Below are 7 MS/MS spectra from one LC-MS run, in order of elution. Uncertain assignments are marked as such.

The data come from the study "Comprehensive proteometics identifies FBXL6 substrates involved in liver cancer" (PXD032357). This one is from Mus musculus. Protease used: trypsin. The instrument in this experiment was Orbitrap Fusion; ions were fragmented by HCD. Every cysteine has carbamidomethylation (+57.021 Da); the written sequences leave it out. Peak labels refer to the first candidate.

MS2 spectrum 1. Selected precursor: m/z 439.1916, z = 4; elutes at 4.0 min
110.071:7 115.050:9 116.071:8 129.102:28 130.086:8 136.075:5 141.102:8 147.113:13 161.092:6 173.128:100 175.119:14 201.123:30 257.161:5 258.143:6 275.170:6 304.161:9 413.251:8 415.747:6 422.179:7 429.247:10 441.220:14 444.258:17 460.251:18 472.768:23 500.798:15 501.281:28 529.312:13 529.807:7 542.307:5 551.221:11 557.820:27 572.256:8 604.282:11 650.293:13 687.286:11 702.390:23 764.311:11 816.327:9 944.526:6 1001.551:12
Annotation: 175.12 y_1, 304.16 y_2, 441.22 y_3, 572.26 y_4, 687.29 y_5, 816.33 y_6, 161.09 a_2, 110.07 Imm-H
ID: STK(gg)TTM(ox)GTEDMHER (confidence 90%)
Matched intensity: 13%
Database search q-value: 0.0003
Order not fixed by the main ion series: S1-T8

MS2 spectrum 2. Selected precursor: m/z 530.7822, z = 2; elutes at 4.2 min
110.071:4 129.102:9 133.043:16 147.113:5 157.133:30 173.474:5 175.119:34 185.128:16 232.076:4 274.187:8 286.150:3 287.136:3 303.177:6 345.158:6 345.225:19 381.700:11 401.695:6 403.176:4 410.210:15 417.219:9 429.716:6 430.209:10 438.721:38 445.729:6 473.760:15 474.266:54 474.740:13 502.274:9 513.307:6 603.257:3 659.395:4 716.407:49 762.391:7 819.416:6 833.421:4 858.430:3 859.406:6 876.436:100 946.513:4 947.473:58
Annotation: 175.12 y_1, 274.19 y_2, 345.23 y_3, 474.27 y_4, 716.41 y_5, 876.44 y_6, 438.72 y_6^2, 947.47 y_7, 185.13 b_2, 345.16 b_3, 858.43 y_6-H2O, 859.41 y_6-NH3, 429.72 y_6-H2O^2, 430.21 y_6-NH3^2, 157.13 a_2, 232.08 internal-AC, 403.18 internal-CK(gg), 603.26 internal-ACK(gg)E, 133.04 Imm-C(cam)
ID: LACK(gg)EAVR (confidence 99%)
Matched intensity: 76%
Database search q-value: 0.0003
Order not fixed by the main ion series: none

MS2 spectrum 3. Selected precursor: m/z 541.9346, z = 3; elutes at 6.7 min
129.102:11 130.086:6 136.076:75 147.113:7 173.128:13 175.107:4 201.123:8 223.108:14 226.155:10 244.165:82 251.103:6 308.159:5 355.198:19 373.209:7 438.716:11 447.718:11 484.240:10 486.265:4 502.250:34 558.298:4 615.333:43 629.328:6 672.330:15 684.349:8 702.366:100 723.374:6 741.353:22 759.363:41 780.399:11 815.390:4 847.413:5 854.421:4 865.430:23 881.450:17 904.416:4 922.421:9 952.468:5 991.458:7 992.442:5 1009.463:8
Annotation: 147.11 y_1, 244.17 y_2, 373.21 y_3, 502.25 y_4, 615.33 y_5, 702.37 y_6, 865.43 y_7, 952.47 y_8, 486.27 b_3, 308.16 b_4^2, 672.33 b_5, 759.36 b_6, 922.42 b_7, 1009.46 b_8, 129.10 y_1-H2O, 130.09 y_1-NH3, 226.16 y_2-H2O, 355.20 y_3-H2O, 484.24 y_4-H2O, 684.35 y_6-H2O, 847.41 y_7-H2O, 741.35 b_6-H2O, 904.42 b_7-H2O, 991.46 b_8-H2O, 992.44 b_8-NH3, 173.13 internal-SL-CO, 201.12 internal-SL, 223.11 internal-SY-CO, 251.10 internal-SY, 136.08 Imm-Y
ID: KK(gg)DEGSYSLEEPK (confidence 55%); or K(gg)KDEGSYSLEEPK (confidence 40%)
These differ only in where the modification sits.

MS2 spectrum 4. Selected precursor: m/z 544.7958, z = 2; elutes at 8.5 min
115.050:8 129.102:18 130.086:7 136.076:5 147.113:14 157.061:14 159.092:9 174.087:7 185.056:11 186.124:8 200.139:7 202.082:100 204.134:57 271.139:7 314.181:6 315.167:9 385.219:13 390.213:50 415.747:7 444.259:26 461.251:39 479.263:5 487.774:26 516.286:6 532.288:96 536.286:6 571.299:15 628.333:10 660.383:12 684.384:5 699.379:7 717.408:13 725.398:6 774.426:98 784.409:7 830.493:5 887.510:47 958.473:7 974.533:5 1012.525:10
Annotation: 147.11 y_1, 204.13 y_2, 390.21 y_3, 461.25 y_4, 532.29 y_5, 774.43 y_6, 887.51 y_7, 444.26 y_7^2, 202.08 b_2, 315.17 b_3, 699.38 b_6, 129.10 y_1-H2O, 130.09 y_1-NH3, 186.12 y_2-H2O, 185.06 b_2-NH3, 174.09 a_2, 536.29 precursor-NH3^2, 314.18 internal-K(gg)A, 385.22 internal-K(gg)AA, 571.30 internal-K(gg)AAW, 159.09 Imm-W
ID: SNIK(gg)AAWGK (confidence 99%)
Matched intensity: 80%
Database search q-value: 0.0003
Order not fixed by the main ion series: S1-N2

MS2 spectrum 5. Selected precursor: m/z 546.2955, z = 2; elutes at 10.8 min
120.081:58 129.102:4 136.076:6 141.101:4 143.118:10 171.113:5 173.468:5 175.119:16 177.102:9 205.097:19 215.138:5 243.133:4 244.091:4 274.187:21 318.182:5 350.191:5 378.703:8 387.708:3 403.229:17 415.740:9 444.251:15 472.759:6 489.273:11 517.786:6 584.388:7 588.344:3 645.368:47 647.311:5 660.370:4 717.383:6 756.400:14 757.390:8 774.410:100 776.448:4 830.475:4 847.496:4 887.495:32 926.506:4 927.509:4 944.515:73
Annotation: 175.12 y_1, 274.19 y_2, 403.23 y_3, 645.37 y_4, 774.41 y_5, 387.71 y_5^2, 887.50 y_6, 444.25 y_6^2, 944.52 y_7, 472.76 y_7^2, 205.10 b_2, 318.18 b_3, 756.40 y_5-H2O, 757.39 y_5-NH3, 378.70 y_5-H2O^2, 926.51 y_7-H2O, 177.10 a_2, 143.12 internal-GI-CO, 171.11 internal-GI, 215.14 internal-IE-CO, 243.13 internal-IE, 120.08 Imm-F, 927.51 y_7-H2O isotope
ID: FGIEK(gg)EVR (confidence 99%)
Matched intensity: 84%
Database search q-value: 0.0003
Order not fixed by the main ion series: none

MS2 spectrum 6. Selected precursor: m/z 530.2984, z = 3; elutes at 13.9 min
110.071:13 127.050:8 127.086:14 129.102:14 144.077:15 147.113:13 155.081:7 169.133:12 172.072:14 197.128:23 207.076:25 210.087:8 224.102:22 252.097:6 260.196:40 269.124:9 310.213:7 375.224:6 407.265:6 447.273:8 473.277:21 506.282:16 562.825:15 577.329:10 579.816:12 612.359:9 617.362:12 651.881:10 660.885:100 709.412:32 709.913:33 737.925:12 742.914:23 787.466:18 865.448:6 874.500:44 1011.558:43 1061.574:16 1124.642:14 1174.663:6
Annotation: 147.11 y_1, 260.20 y_2, 375.22 y_3, 617.36 y_4, 787.47 y_6, 874.50 y_7, 1011.56 y_8, 506.28 y_8^2, 1124.64 y_9, 562.83 y_9^2, 612.36 y_10^2, 660.89 y_11^2, 709.41 y_12^2, 473.28 y_12^3, 737.93 y_13^2, 172.07 b_2, 269.12 b_3, 129.10 y_1-H2O, 651.88 y_11-H2O^2, 252.10 b_3-NH3, 144.08 a_2, 127.09 internal-GP-CO, 155.08 internal-GP, 169.13 internal-PV-CO, 197.13 internal-PV, 310.21 internal-PVI, 407.27 internal-PPVI, 447.27 internal-PVIH, 110.07 Imm-H, 709.91 y_12^2 isotope
ID: NGPPVIHSGIK(gg)DLK (confidence 99%)
Matched intensity: 81%
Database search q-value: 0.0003
Order not fixed by the main ion series: G9-I10

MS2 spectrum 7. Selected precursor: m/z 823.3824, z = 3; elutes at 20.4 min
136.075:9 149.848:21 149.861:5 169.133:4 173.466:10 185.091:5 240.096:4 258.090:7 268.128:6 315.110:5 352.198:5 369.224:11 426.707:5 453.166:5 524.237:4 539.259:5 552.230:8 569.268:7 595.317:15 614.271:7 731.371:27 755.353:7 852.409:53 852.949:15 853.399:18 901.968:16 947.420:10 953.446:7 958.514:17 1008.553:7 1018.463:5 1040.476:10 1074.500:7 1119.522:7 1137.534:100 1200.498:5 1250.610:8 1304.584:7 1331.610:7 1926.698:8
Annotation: 369.22 y_3, 595.32 y_5, 755.35 y_6, 852.41 y_7, 426.71 y_7^2, 953.45 y_8, 1040.48 y_9, 1137.53 y_10, 569.27 y_10^2, 1250.61 y_11, 1331.61 b_11, 352.20 y_3-NH3, 1119.52 y_10-H2O, 947.42 y_17-H2O^2, 240.10 b_2-H2O, 539.26 b_4-H2O, 1200.50 b_10-H2O, 185.09 internal-PS, 258.09 internal-PC, 315.11 internal-GPC, 136.08 Imm-Y
ID: EQGK(gg)GPCPSYLPSTPCPEPPR (confidence 90%)
Matched intensity: 59%
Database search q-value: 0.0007
Order not fixed by the main ion series: E1-Y10, P17-E18, P19-R21